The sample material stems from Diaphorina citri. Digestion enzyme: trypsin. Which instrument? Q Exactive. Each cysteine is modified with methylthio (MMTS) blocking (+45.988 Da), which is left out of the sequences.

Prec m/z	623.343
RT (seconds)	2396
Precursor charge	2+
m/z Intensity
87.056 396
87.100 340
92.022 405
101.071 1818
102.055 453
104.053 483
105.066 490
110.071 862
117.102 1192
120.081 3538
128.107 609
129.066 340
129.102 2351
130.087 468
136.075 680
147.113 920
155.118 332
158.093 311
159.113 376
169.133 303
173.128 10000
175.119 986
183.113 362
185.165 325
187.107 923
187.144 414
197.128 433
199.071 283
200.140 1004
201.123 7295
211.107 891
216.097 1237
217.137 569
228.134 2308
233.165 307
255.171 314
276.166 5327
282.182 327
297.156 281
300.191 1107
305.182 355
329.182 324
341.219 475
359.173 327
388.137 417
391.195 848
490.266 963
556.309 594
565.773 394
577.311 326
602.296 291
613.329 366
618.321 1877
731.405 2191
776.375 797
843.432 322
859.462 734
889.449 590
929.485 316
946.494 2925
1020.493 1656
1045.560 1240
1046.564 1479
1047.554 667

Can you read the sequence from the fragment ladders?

Precursor record: m/z 623.343 | charge 2+ | neutral mass 1244.671 Da.

Reading the y ions from the C-terminus, with water plus a proton (19.018) as the start:
y1 175.119: +156.101 = R
y2 276.166: +101.047 = T
y3 391.195: +115.029 = D
y4 490.266: +99.071 = V
y5 618.321: +128.055 = Q
y6 731.405: +113.084 = L/I
y7 859.462: +128.057 = Q
y8 946.494: +87.032 = S
y9 1045.560: +99.066 = V
Intact peptide (MH+) less the final y ion: 200.12 = possibly L/I + S, or T + V

b ions read from the N-terminal end; the starting point is a proton (1.007):
b2 201.123: +200.116 = possibly L/I + S, or T + V
b3 300.191: +99.068 = V

Partial sequence: [gap 200.116]VSQLQVDTR. L = Leu or Ile.

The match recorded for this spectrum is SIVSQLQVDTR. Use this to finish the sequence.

The gap of 200.116 is SI, calculated 200.116.
The peptide's calculated mass is 1244.672 Da.

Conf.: high
Ions assigned:
y1	175.119
y2	276.166
y3	391.195
y4	490.266
y5	618.321
y6	731.405
y7	859.462
y8	946.494
y9	1045.560
b2	201.123
b3	300.191
y1-NH3	158.093
b2-H2O	183.113
b3-H2O	282.182
a2	173.128
internal-VS-CO	159.113
internal-VS	187.107
internal-QV-CO	200.140
internal-SQ	216.097
internal-QV	228.134
internal-SQL	329.182
internal-LQV	341.219
Imm-Q	101.071
y9+i	1046.564